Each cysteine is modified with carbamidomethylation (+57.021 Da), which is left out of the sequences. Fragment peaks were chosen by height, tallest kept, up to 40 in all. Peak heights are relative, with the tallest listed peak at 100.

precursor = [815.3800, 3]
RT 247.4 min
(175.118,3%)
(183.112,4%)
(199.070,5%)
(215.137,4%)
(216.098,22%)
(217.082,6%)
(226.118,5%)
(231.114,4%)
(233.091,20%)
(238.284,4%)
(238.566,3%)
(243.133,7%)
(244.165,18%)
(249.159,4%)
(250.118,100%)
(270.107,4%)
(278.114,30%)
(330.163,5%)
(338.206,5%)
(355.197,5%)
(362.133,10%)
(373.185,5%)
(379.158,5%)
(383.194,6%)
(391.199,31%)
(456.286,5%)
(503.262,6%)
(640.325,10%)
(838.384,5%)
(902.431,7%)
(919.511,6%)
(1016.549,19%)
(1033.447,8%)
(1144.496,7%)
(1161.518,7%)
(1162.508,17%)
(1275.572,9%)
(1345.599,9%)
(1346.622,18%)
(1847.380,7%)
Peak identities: 244.165 y2 +PK | 503.262 y4 +MQ | 640.325 y5 +H | 1033.447 y8 +MMM | 1162.508 y9 +Q(deam) | 1275.572 y10 +I | 1346.622 y11 +A | 838.384 y14 2+ +SEI | 278.114 b2 +NY | 391.199 b3 +I | 355.197 y3-NH3 | 373.185 b3-H2O | 250.118 a2 | 199.070 internal SE-H2O | 216.098 internal SQ | 217.082 internal SE | 226.118 internal QP | 243.133 internal EI
Top hit: NYISQYSEIAIQ(deam)MMMHMQPK - highly likely, 85% / NYISQYSEIAIQMMMHMQPK isolated at M+1 - less likely, 5%
Modified residues: deamidation on Q12
Share of listed intensity explained: 68%
Cleavages seen: 10 of 19
Protein match: Prosaposin (PSAP, P07602)
Protein's organism: Homo sapiens
Neutral mass: 2443.118 Da

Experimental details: The material is from Homo sapiens. Sample details: material: colon mucosa biopsy (sigmoid); clinical group: ulcerative colitis (non-inflamed tissue); method: nanoLC C18, Q Exactive Plus, positive DDA, label-free. For digestion, trypsin was used. Fragment ions were generated by HCD.